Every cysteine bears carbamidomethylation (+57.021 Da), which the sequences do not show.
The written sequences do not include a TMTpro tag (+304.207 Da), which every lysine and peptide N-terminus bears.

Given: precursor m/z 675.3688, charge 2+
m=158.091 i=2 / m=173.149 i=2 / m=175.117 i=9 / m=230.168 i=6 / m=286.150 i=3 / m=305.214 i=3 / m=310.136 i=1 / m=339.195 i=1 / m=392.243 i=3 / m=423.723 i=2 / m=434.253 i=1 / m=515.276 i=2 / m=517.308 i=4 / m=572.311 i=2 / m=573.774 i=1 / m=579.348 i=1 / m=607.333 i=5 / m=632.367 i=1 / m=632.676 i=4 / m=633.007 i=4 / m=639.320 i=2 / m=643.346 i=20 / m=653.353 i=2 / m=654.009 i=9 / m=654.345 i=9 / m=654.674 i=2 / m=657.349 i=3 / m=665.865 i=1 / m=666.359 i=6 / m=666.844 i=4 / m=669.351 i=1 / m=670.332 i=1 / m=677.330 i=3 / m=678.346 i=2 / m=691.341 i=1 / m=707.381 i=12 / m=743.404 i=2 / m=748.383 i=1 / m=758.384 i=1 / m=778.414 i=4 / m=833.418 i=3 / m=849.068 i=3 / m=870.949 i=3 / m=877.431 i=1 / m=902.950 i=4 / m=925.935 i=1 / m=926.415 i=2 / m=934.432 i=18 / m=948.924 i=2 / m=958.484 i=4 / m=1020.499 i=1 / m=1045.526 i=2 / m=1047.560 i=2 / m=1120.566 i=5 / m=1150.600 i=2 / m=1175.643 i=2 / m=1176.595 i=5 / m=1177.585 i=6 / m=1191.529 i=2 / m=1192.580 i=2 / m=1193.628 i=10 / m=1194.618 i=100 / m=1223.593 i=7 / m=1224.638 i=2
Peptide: STVDAPTAAGR (prob. 0.99)
PTMs: only the fixed ones | Calculated mass: 1348.7271 Da | Mass error: -3.0 ppm | Bonds covered: 6 of 10 | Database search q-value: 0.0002 | Protein's organism: Homo sapiens | Observed mass: 1348.723 Da
Fragment matches: {"158.091": "y1-17", "175.117": "y1", "286.150": "y3-17", "305.214": "whole tag", "392.243": "b1", "572.311": "y6", "643.346": "y7", "666.359": "parent-18^2", "666.844": "parent-17^2", "707.381": "b4", "758.384": "y8", "778.414": "b5", "958.484": "y10", "1047.560": "b8"}

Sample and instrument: The study covers Homo sapiens and Bos taurus. The study develops a post-labelling treatment to reverse over-labelling of serine, threonine and tyrosine residues by NHS-ester isobaric (TMT) reagents, aiming to improve identification and quantitation. A BSA/casein digest was treated with methanol, ammonium hydroxide, hydroxylamine or methylamine, and TMTpro-labelled Expi293 human cell peptides were quenched with Tris, hydroxylamine or methylamine, then pooled and phospho-enriched to test compatibility with phosphopeptides. Sample details: strain: Expi293; material: cell line tryptic peptides; treatment: Tris quench. Protease for the digest: trypsin. MS instrument: Orbitrap Ascend | fragmentation: HCD.